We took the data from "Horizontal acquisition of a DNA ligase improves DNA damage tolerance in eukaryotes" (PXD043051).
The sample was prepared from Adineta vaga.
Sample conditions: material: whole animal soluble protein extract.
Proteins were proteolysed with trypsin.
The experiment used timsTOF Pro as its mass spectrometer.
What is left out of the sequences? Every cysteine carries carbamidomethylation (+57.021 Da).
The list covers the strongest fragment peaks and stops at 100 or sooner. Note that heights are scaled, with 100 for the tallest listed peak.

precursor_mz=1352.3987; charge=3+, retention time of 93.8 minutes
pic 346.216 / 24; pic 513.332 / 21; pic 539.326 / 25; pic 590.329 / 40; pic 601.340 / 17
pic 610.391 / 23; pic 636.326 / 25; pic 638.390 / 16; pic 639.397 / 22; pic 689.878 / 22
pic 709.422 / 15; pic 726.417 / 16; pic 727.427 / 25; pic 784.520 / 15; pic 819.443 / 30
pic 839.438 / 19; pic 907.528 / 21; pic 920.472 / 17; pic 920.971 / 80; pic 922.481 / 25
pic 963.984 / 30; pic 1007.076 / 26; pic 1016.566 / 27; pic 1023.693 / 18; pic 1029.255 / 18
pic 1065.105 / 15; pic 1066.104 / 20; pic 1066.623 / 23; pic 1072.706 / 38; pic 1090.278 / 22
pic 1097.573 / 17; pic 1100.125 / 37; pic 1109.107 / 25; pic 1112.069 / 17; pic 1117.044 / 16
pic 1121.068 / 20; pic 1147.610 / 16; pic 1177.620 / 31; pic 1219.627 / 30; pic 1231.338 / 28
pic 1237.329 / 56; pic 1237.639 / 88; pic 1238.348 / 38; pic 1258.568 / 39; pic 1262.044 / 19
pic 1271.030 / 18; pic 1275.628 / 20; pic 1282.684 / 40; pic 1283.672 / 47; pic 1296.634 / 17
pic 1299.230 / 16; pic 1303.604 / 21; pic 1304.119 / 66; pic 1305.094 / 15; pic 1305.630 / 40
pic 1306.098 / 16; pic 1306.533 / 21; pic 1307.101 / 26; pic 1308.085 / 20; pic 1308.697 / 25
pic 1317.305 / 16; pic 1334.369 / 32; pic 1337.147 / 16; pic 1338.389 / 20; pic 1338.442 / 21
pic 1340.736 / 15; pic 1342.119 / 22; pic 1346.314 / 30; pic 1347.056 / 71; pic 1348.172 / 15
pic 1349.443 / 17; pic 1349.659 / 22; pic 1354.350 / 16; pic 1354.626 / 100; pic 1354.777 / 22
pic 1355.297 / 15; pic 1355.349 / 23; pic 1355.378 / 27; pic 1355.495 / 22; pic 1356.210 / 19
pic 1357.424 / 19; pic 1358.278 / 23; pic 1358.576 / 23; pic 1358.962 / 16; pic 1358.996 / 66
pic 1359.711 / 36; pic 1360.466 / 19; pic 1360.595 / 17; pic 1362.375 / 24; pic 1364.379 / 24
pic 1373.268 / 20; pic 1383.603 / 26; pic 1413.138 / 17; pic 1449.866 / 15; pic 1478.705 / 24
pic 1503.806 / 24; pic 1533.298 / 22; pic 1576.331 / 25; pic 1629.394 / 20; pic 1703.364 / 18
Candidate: VFVPVIGGHSGNTIIPLLSQVSPPVSFSQQELTTLTNR with a sodium ion in place of a proton (+21.982 Da); the site is not settled, low
Observed mass: 4054.174 Da
Peak annotations:
- 1237.329: y35(3+)
- 1282.684: y23(2+)
- 1100.125: b22-17(2+)
- 1177.620: y21(2+)
- 963.984: y17(2+)
- 1007.076: b20-17(2+)
- 346.216: b3
- 689.878: b14(2+)
- 1121.068: y20(2+)
- 920.472: y16(2+)
- 1097.573: y9
- 1112.069: y20-18(2+)
- 1147.610: b12-17
- 1065.105: b21(2+)